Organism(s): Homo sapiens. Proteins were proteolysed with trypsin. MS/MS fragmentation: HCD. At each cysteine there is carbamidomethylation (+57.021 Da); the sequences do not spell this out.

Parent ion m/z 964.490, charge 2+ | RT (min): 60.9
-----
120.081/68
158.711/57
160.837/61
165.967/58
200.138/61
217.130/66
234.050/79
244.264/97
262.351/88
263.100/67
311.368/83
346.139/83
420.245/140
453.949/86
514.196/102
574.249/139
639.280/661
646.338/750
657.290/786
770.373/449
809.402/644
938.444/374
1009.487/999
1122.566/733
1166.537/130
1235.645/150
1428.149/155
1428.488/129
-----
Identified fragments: 420.25 is y4, 646.34 is y6 +PE, 809.40 is y7 +Y, 938.44 is y8 +E, 1009.49 is y9 +A, 1122.57 is y10 +L, 1235.65 is y11 +L, 574.25 is b5-NH3, 200.14 is a2, 263.10 is internal FD, 120.08 is Imm-F
Peptide matches:
1. QVFDTTLLAEYPESSVK as its M+1 isotope, probability 90%
Modifications: none; Formula: C87H135N19O30; Theoretical neutral mass: 1925.9622 Da; Intensity explained: 57%; Bond coverage: 7 of 16; Organism: Homo sapiens